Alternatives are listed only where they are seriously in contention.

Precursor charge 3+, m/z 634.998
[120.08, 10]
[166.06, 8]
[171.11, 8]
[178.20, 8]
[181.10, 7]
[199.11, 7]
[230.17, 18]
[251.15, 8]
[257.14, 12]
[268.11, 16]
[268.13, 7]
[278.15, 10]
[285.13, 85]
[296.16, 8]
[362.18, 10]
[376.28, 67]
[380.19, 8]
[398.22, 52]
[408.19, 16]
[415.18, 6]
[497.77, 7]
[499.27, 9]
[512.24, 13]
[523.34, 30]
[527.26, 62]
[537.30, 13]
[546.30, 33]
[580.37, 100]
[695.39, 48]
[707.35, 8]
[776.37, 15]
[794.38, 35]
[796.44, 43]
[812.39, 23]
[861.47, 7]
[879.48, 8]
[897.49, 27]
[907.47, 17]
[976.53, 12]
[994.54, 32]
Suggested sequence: FHLEPTSPPTTDGFK(+229.16) (confidence 99%)
Modifications: a TMT 6/10/11-plex tag on K15; Chemical formula: C85[13C]4H132N19[15N]O26; Monoisotopic mass: 1901.9726 Da; Intensity explained: 90%; Bond coverage: 11 of 14; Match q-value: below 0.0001; Protein match: Glycogen [starch] synthase, liver (Gys2, Q8VCB3); Protein positions: 621-635; Taxon: Mus musculus
Peak assignments:
* 376.28 = y1
* 523.34 = y2
* 580.37 = y3
* 695.39 = y4
* 796.44 = y5
* 897.49 = y6
* 994.54 = y7
* 497.77 = y7^2
* 546.30 = y8^2
* 285.13 = b2
* 398.22 = b3
* 527.26 = b4
* 812.39 = b7
* 879.48 = y6-18
* 976.53 = y7-18
* 537.30 = y8-18^2
* 707.35 = b6-18
* 794.38 = b7-18
* 257.14 = a2
* 499.27 = a4
* 171.11 = PT-28 internal
* 181.10 = PT-18 internal
* 199.11 = PT internal
* 251.15 = HL internal
* 278.15 = PPT-18 internal
* 296.16 = PPT internal
* 362.18 = HLE-18 internal
* 380.19 = HLE internal
* 415.18 = EPTS internal
* 512.24 = PPTTD internal
* 120.08 = F immonium
* 230.17 = intact tag

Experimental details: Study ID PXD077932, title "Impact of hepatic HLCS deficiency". Origin (species): Mus musculus. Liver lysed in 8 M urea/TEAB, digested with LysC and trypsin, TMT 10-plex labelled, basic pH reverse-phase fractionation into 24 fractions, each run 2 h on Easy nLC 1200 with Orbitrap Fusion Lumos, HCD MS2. Conditions of this sample: run type: fraction series; material: liver; genotype: Hlcs floxed; time: 24 h fasted; tmt mix: eGFP-injected control and iCre-injected Hlcs liver knockout; fraction: 16. The peptides come from proteins digested with trypsin. MS/MS on Orbitrap Fusion Lumos, fragmentation by HCD.